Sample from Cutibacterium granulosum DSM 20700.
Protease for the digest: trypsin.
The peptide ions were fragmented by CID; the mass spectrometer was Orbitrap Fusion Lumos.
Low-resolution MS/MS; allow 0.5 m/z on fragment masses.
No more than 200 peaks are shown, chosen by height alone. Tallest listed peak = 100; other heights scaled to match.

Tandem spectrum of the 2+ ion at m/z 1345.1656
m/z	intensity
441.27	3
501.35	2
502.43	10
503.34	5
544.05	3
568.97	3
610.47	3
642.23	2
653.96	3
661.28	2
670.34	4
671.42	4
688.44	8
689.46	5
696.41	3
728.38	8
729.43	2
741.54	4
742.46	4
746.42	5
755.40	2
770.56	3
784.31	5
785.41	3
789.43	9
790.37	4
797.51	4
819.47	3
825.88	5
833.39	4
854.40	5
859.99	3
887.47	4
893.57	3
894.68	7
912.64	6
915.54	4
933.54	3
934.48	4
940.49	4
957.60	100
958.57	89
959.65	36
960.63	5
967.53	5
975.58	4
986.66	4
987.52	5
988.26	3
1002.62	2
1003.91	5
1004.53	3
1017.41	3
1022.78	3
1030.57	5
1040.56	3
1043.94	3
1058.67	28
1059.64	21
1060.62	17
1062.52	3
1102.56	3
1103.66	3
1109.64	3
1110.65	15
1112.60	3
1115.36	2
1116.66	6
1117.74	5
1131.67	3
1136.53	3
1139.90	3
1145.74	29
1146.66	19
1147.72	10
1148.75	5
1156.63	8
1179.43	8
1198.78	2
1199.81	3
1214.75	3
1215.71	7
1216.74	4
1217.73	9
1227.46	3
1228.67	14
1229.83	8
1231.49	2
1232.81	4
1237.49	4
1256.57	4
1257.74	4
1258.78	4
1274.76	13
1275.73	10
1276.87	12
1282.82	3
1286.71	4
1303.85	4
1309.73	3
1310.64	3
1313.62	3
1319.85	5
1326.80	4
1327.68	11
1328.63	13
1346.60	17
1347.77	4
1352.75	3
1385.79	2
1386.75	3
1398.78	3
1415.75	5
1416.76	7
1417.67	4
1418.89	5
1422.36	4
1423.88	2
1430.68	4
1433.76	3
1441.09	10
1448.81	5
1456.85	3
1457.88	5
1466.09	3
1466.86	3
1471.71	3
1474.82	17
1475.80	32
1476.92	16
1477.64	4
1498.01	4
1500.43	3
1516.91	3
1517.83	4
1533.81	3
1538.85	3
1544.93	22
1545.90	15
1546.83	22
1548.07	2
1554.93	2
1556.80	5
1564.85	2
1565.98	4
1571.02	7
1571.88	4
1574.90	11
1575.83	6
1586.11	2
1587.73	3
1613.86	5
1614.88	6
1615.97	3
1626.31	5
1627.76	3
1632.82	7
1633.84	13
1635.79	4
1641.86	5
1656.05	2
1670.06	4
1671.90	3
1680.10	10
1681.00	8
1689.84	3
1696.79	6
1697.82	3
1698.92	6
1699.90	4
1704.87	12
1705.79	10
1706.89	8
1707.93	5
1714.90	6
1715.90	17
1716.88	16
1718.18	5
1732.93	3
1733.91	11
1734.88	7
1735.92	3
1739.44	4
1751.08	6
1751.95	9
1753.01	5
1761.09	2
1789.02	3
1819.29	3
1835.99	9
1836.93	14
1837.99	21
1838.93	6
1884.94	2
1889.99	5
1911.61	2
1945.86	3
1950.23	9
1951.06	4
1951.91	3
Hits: {"VLADGDVAIMMVEAESTPATWDLVR": 0.99}
Modified residues: none
Molecular formula: C117H189N29O39S2
Monoisotopic mass: 2688.3139 Da
Intensity explained: 29%
Measured neutral mass: 2688.317 Da
Order not fixed by the main ion series: V1-A8, E13-A14, P18-A19, D22-R25
Ions assigned: {"502.43": "y_4", "671.42": "y_5-17", "688.44": "y_5", "741.54": "b_8", "789.43": "y_6", "790.37": "y_6 13C", "957.60": "y_8", "967.53": "b_10-18", "1058.67": "y_9", "1059.64": "y_9 13C", "1116.66": "b_11", "1145.74": "y_10", "1146.66": "y_10 13C", "1215.71": "b_12", "1216.74": "b_12 13C", "1257.74": "y_11-17", "1274.76": "y_11", "1275.73": "y_11 13C", "1326.80": "b_13-18", "1327.68": "y_12-18 or b_13-17", "1415.75": "b_14", "1456.85": "y_13-18", "1474.82": "y_13", "1544.93": "b_15", "1545.90": "b_15 13C", "1613.86": "b_16-18", "1704.87": "y_15", "1705.79": "y_15 13C", "1714.90": "b_17-18", "1732.93": "b_17", "1835.99": "y_16"}